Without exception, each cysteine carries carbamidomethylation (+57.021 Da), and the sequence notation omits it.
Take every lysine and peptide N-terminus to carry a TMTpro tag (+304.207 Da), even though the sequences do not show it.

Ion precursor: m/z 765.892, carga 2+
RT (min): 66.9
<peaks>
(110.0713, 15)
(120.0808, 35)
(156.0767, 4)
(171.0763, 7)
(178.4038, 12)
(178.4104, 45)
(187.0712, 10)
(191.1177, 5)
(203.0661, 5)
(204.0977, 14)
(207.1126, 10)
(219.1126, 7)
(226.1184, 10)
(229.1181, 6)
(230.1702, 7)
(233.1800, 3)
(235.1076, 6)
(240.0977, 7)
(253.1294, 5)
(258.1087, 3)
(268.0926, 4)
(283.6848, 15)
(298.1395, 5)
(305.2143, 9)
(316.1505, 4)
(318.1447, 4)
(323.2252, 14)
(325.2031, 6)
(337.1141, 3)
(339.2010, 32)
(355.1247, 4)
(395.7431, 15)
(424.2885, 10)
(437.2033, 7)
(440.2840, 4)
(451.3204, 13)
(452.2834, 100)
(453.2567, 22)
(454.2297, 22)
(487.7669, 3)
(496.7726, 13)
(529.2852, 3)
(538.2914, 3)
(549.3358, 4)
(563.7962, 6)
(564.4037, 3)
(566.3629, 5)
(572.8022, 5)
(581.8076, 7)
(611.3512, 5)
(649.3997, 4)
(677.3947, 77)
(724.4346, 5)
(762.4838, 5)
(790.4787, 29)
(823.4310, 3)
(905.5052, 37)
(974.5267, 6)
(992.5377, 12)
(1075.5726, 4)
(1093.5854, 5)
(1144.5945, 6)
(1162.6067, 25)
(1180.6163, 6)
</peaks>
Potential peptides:
#1 FPQLDSTSFAN (0.99)
PTMs: only the fixed ones
Monoisotopic mass: 1529.7687 Da
Explained intensity: 64%
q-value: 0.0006
Organism: Homo sapiens
Precursor neutral mass: 1529.769 Da
Order not fixed by the main ion series: A10-N11
Fragment ions: b1+ (452.2834); b3+ (677.3947); b5+ (905.5052); immonium F (120.0808); internal PQL (339.2010); b4+ (790.4787); b8-H2O+ (1162.6067); internal PQLD (454.2297); y2+ (204.0977); b6+ (992.5377); internal PQ (226.1184); y2-NH3+ (187.0712); internal SF-CO (207.1126); a1+ (424.2885); intact tag (305.2143); internal FA (219.1126); b8+ (1180.6163); internal LD (229.1181); internal SF (235.1076); b6-H2O+ (974.5267); a4+ (762.4838); internal FA-CO (191.1177); internal DS (203.0661); b7+ (1093.5854); internal LDS-H2O (298.1395); b7-H2O+ (1075.5726); internal LDS (316.1505); a3+ (649.3997); b2+ (549.3358)

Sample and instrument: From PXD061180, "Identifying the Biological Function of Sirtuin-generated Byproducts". The origin of the sample is Homo sapiens. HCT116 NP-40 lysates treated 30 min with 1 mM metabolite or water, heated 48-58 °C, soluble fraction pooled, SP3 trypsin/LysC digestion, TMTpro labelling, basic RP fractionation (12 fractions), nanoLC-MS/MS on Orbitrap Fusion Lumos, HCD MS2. Sample details: strain: HCT116; material: cell lysate; extract: soluble fraction after 48-58 °C heat gradient; multiplexed treatments: water control, O-acetyl-ADP-ribose, ADP-ribose, nicotinamide, NAD, AMP (1 mM each). Proteolysis was carried out with trypsin. Spectra from Orbitrap Fusion Lumos, fragmentation method HCD.